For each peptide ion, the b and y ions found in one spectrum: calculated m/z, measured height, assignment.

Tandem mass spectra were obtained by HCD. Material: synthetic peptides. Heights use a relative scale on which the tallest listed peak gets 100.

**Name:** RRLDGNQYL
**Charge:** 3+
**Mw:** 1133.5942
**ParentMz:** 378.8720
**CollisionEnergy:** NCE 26
#mass  Height %  label
132.10  16  y1
271.16  8  b4(2+)
295.17  3  y2
299.67  1  b5(2+)
356.70  27  b6(2+)
420.73  100  b7(2+)
502.26  18  b8(2+)
712.38  2  b6

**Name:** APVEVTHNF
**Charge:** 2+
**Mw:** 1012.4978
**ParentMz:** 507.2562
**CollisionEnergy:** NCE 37
#mass  Height %  label
166.09  100  y1
169.10  58  b2
268.17  8  b3
280.13  19  y2
417.19  78  y3
471.74  16  y8(2+)
518.24  28  y4
597.32  10  b6
617.30  17  y5
746.35  46  y6
845.42  32  y7
942.47  6  y8

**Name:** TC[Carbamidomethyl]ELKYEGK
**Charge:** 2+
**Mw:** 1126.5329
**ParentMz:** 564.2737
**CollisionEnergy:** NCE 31
#mass  Height %  label
147.11  21  y1
204.13  68  y2
262.09  71  b2
333.18  17  y3
391.13  54  b3
496.24  36  y4
504.21  16  b4
513.75  80  y8(2+)
624.34  40  y5
737.42  48  y6
795.37  15  b6
866.46  100  y7
924.41  47  b7
981.43  13  b8

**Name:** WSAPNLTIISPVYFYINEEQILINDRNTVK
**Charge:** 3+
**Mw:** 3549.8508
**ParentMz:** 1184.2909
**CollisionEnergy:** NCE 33
#mass  Height %  label
147.11  12  y1
246.18  5  y2
274.12  16  b2
345.16  9  b3
347.23  7  y3
461.27  7  y4
480.27  5  y8(2+)
556.25  5  b5
593.35  5  y10(2+)
617.37  59  y5
669.34  15  b6
732.40  17  y6
770.38  9  b7
843.44  11  y14(2+)
846.44  62  y7
883.47  10  b8
899.99  8  y15(2+)
959.53  42  y8
981.52  14  y16(2+)
996.55  5  b9
1055.05  17  y17(2+)
1072.61  61  y9
1083.58  4  b10
1136.58  28  y18(2+)
1185.69  30  y10
1186.12  6  y19(2+)
1234.64  94  y20(2+)
1278.16  100  y21(2+)
1313.75  25  y11
1334.70  76  y22(2+)
1391.24  39  y23(2+)
1441.77  45  y24(2+)
1442.77  69  b13
1442.80  69  y12
1571.84  15  y13
1603.86  11  y27(2+)
1685.88  36  y14
1798.97  17  y15
1962.03  13  y16

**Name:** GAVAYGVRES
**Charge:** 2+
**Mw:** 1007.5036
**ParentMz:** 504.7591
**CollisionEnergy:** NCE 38
#mass  Height %  label
106.05  1  y1
129.07  10  b2
228.13  63  b3
299.17  11  b4
355.68  3  y6(2+)
391.19  13  y3
391.20  13  y7(2+)
490.26  9  y4
547.28  84  y5
710.35  99  y6
774.43  1  b8
781.38  100  y7
880.45  9  y8

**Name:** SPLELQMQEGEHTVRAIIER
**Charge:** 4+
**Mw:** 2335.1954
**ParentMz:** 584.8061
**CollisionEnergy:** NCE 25
#mass  Height %  label
185.09  36  b2
298.18  26  b3
427.22  42  b4
427.57  19  y11(3+)
470.59  10  y12(3+)
479.30  11  y8(2+)
540.30  30  b5
547.83  19  y9(2+)
556.95  38  y14(3+)
579.29  46  b15(3+)
599.64  37  y15(3+)
612.35  15  y10(2+)
637.34  95  y16(3+)
640.86  72  y11(2+)
668.36  55  b6
680.35  83  y17(3+)
705.38  85  y12(2+)
718.04  100  y18(3+)
769.41  80  y13(2+)
834.93  43  y14(2+)